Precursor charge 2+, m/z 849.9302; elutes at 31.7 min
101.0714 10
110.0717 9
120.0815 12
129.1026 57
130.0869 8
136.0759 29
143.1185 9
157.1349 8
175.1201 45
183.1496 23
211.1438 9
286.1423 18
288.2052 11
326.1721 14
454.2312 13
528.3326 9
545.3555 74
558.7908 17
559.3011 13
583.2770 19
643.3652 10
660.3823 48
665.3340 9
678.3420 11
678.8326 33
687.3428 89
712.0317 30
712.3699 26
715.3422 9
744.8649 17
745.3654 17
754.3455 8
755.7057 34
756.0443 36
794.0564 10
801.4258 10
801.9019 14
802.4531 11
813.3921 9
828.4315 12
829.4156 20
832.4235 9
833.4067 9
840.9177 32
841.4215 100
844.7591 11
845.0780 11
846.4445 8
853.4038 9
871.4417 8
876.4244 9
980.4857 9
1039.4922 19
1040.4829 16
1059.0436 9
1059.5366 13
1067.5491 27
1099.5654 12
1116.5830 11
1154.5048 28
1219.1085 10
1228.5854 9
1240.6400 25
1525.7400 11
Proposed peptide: PLDQEGNVADDTRIR (0.99)
Formula: C69H115N23O27 | Theoretical neutral mass: 1697.8333 Da | Mass error: +7.4 ppm | Bond coverage: 10 of 14 | Termini: one end was not made by the enzyme | Order not shown by the fragments: P1-L2, G6-N7, A9-D10, T12-R13
Peaks accounted for: 175.1201 (y1+); 288.2052 (y2+); 545.3555 (y4+); 660.3823 (y5+); 846.4445 (y7+); 1116.5830 (y10+); 558.7908 (y10++); 687.3428 (y12++); 744.8649 (y13++); 211.1438 (b2+); 326.1721 (b3+); 454.2312 (b4+); 583.2770 (b5+); 754.3455 (b7+); 853.4038 (b8+); 1039.4922 (b10+); 1154.5048 (b11+); 528.3326 (y4-NH3+); 643.3652 (y5-NH3+); 828.4315 (y7-H2O+); 829.4156 (y7-NH3+); 1099.5654 (y10-NH3+); 1228.5854 (y11-NH3+); 678.3420 (y12-H2O++); 678.8326 (y12-NH3++); 183.1496 (a2+); 840.9177 (parent-H2O++); 841.4215 (parent-NH3++); 286.1423 (int. VAD); 101.0714 (imm Q); 745.3654 (y13++ isotope)

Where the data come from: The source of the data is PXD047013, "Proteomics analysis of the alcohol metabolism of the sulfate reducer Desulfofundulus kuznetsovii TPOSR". Taxon: Desulfofundulus sp. TPOSR. Conditions of this sample: strain: TPOSR (DSM 110707); genome: GCF_011393055.1; material: cells; treatment: lactate (20 mM) as electron donor; time: mid-exponential phase. Proteolysis was carried out with trypsin. The fragmentation method was HCD, and the measurements were made on Orbitrap Exploris 480.